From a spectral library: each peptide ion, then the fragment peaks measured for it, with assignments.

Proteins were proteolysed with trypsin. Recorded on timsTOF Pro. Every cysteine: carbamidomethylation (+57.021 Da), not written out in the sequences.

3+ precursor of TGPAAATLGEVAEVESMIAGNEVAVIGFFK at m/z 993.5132
312.100 = 74
318.177 = 68
320.127 = 126
328.162 = 58
357.174 = 52 internal GEVA
398.179 = 60
398.200 = 174 b5
401.202 = 68 internal TLGE
444.207 = 67
451.225 = 52 b6-18
454.239 = 68
458.258 = 62
469.237 = 135 b6
484.754 = 77
498.270 = 398 y4
511.778 = 118
514.261 = 53
520.283 = 63
532.275 = 51
539.248 = 110
542.289 = 62 a7
552.274 = 83 b7-18
565.270 = 55
570.290 = 122 b7
575.788 = 97
584.794 = 214
598.293 = 51
602.826 = 84
603.262 = 55
611.350 = 651 y5
611.397 = 63
625.829 = 59
637.321 = 63
642.324 = 109
647.271 = 84
663.330 = 57
665.363 = 92 b8-18
667.358 = 51
676.830 = 53
683.374 = 221 b8
705.310 = 54
705.827 = 63
710.420 = 204 y6
713.386 = 51
728.863 = 62
730.339 = 58
733.874 = 154
760.348 = 110
781.466 = 463 y7
782.391 = 59
782.440 = 80
792.411 = 59
798.881 = 148
800.411 = 55
801.860 = 51
802.389 = 85
842.418 = 83
852.428 = 135
855.931 = 67
869.435 = 291 b10
870.459 = 58
872.421 = 61
880.519 = 220 y8
900.440 = 61
942.497 = 61
968.499 = 263 b11
969.519 = 269
985.479 = 59
988.172 = 97
1000.488 = 61
1007.501 = 61
1009.573 = 88 y9
1010.580 = 99 y9 isotope
1032.071 = 67
1039.538 = 71 b12
1068.509 = 65
1113.222 = 91
1123.631 = 53 y10
1143.500 = 57
1168.588 = 100 b13
1169.584 = 110 b13 isotope
1171.579 = 112
1172.098 = 53
1180.637 = 999 y11
1180.856 = 51
1234.658 = 65 y12-17
1236.723 = 77
1251.669 = 766 y12
1267.656 = 878 b14
1284.656 = 51
1354.110 = 69
1364.751 = 145 y13
1367.765 = 68
1396.691 = 963 b15
1426.566 = 77
1465.722 = 702 b16-18
1483.723 = 571 b16
1596.747 = 479 b17-18
1727.848 = 362 b18
2099.992 = 148
How sure: 99%